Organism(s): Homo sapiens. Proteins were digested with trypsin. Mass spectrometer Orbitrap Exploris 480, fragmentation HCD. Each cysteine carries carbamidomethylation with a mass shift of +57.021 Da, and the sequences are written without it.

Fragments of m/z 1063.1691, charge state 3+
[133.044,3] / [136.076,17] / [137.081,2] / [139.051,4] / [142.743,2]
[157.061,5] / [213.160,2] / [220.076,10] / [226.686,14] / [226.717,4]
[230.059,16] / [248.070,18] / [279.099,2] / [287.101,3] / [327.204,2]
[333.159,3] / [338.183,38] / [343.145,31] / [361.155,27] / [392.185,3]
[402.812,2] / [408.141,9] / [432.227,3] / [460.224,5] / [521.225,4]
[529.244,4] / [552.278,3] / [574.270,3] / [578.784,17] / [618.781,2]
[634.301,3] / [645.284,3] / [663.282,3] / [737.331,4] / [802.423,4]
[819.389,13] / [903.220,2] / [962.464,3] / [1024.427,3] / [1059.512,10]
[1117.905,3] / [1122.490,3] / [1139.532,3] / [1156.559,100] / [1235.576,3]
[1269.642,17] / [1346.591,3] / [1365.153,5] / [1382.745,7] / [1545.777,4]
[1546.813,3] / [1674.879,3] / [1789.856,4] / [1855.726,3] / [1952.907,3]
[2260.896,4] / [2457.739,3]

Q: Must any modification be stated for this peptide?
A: No modification to report.

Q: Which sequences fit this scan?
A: CSIVNYNGDVLYDEYILPPCHIVDYR
Match confidence: 99%

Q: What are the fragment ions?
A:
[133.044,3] [a1] / [136.076,17] [imm(Y)] / [137.081,2] [imm(Y) iso1] / [139.051,4] [?] / [142.743,2] [?]
[157.061,5] [?] / [213.160,2] [int. IV] / [220.076,10] [a2] / [226.686,14] [?] / [226.717,4] [?]
[230.059,16] [b2-H2O] / [248.070,18] [b2] / [279.099,2] [int. YD] / [287.101,3] [int. NGD] / [327.204,2] [int. IVN]
[333.159,3] [a3] / [338.183,38] [y2] / [343.145,31] [b3-H2O] / [361.155,27] [b3] / [392.185,3] [int. LYD]
[402.812,2] [?] / [408.141,9] [int. YDE] / [432.227,3] [a4] / [460.224,5] [b4] / [521.225,4] [int. LYDE]
[529.244,4] [?] / [552.278,3] [y4] / [574.270,3] [b5] / [578.784,17] [y9++] / [618.781,2] [?]
[634.301,3] [?] / [645.284,3] [?] / [663.282,3] [?] / [737.331,4] [b6] / [802.423,4] [y6]
[819.389,13] [?] / [903.220,2] [?] / [962.464,3] [?] / [1024.427,3] [?] / [1059.512,10] [y8]
[1117.905,3] [?] / [1122.490,3] [b10] / [1139.532,3] [y9-NH3] / [1156.559,100] [y9] / [1235.576,3] [b11]
[1269.642,17] [y10] / [1346.591,3] [?] / [1365.153,5] [?] / [1382.745,7] [?] / [1545.777,4] [?]
[1546.813,3] [?] / [1674.879,3] [?] / [1789.856,4] [y14] / [1855.726,3] [?] / [1952.907,3] [?]
[2260.896,4] [?] / [2457.739,3] [?]

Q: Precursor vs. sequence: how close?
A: Against the calculated m/z of 1063.1670, the error is +2.0 ppm.

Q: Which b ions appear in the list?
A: b2, b3, b4, b5, b6, b10 and b11.